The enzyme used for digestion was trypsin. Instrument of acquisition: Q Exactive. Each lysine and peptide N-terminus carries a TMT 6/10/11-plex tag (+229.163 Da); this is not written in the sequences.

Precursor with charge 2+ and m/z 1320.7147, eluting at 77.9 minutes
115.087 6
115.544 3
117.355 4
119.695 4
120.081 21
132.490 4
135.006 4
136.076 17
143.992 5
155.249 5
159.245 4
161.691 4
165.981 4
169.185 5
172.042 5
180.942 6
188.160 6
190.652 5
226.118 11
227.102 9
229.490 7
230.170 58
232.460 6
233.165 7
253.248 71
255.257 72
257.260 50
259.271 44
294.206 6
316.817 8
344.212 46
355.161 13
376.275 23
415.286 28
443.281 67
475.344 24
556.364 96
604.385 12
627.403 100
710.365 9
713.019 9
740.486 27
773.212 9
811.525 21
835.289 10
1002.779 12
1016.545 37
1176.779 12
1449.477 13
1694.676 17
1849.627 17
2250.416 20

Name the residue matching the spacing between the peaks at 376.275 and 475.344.
Observed 99.069, residue mass 99.068, matched to valine (V).

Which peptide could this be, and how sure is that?
NVLAIAVATEYSYPEADEVK
How sure: 99%

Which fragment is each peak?
136.076 is immonium Y | 227.102 is internal PE | 230.170 is cleaved tag | 344.212 is b1 | 376.275 is y1 | 415.286 is a2 | 443.281 is b2 | 475.344 is y2 | 556.364 is b3 | 604.385 is y3 | 627.403 is b4 | 740.486 is b5 | 811.525 is b6 | 1016.545 is y7

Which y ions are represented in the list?
y1, y2, y3 and y7.

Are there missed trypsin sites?
No site was missed.

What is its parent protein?
60S acidic ribosomal protein P0 (KIW84_075106, A0A9D4VU31, Pisum sativum), residues 340 to 359 (other genes whose proteins hold it: 1).